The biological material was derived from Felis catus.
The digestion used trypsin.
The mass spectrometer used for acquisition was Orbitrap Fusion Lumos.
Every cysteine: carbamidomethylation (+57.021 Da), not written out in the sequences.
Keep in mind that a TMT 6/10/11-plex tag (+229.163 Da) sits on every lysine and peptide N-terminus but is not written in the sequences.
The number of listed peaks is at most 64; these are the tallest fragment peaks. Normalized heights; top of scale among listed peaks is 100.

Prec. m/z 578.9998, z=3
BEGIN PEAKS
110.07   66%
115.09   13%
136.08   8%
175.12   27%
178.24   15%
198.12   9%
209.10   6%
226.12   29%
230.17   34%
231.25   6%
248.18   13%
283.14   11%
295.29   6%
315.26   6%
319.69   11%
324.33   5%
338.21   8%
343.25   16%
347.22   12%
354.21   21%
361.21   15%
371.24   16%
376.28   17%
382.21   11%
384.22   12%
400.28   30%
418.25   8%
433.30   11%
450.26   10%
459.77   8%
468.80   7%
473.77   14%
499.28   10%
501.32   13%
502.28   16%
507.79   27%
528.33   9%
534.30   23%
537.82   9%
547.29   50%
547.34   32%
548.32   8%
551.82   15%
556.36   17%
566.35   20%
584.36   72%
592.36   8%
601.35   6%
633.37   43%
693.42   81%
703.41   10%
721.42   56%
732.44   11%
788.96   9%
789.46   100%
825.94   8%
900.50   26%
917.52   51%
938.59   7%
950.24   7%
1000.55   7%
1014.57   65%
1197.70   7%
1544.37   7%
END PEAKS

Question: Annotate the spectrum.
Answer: 175.12: y1 +R, 371.24: y3 +PV, 534.30: y4 +Y, 633.37: y5 +V, 732.44: y6 +V, 789.46: y7 +G, 917.52: y8 +Q, 1014.57: y9 +P, 507.79: y9(2+), 343.25: b1 +L, 400.28: b2 +G, 584.36: b4 +PS, 721.42: b5 +H, 361.21: b5(2+), 473.77: b7(2+) +PQ, 502.28: b8(2+) +G, 551.82: b9(2+) +V, 601.35: b10(2+) +V, 354.21: y3-17, 900.50: y8-17, 499.28: y9-17(2+), 566.35: b4-18, 703.41: b5-18, 315.26: a1, 556.36: a4, 693.42: a5, 198.12: int PQ-28, 226.12: int PQ, 283.14: int PQG, 382.21: int PQGV, 110.07: imm(H), 136.08: imm(Y), 230.17: tag ion

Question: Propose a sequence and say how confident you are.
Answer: LGPSHPQGVVYPVR, 0.99

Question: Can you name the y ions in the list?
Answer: y1, y3, y4, y5, y6, y7, y8 and y9.

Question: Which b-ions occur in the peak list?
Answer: b1, b2, b4, b5, b7, b8, b9 and b10.

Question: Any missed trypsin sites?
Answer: Missed cleavages: none.

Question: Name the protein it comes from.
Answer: Heparan sulfate proteoglycan 2 (HSPG2, A0ABI8AJX6), residues 2552 to 2565.